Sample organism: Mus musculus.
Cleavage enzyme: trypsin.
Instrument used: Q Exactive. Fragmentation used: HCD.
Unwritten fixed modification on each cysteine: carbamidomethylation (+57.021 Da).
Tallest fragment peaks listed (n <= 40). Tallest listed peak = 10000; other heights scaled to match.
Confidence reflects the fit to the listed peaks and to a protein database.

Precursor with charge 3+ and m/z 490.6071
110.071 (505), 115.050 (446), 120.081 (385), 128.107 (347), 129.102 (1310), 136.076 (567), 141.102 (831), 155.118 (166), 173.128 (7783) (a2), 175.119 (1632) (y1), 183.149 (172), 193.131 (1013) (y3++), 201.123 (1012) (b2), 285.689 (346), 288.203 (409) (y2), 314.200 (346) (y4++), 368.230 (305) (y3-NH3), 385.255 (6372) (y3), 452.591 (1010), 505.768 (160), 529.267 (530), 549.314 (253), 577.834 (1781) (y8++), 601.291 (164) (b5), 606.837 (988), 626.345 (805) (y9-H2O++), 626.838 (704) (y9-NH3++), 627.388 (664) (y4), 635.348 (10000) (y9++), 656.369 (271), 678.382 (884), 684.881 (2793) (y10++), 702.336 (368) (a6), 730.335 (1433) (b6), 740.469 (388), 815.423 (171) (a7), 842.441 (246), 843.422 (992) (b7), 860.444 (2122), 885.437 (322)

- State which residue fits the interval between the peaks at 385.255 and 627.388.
  The gap amounts to 242.133; the matching residue is lysine (K) with a diglycine remnant of ubiquitin at residue mass 242.138.

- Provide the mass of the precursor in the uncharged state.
  The neutral mass is 1468.799 Da, from (m/z − 1.00728) × 3.

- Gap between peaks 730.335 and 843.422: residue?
  The observed gap, 113.087, agrees with the residue mass of leucine or isoleucine (L/I), 113.084.

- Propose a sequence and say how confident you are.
  TVDREELK[+114.0429]PIR, probability 0.99

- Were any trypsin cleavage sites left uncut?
  n = 1; after R4.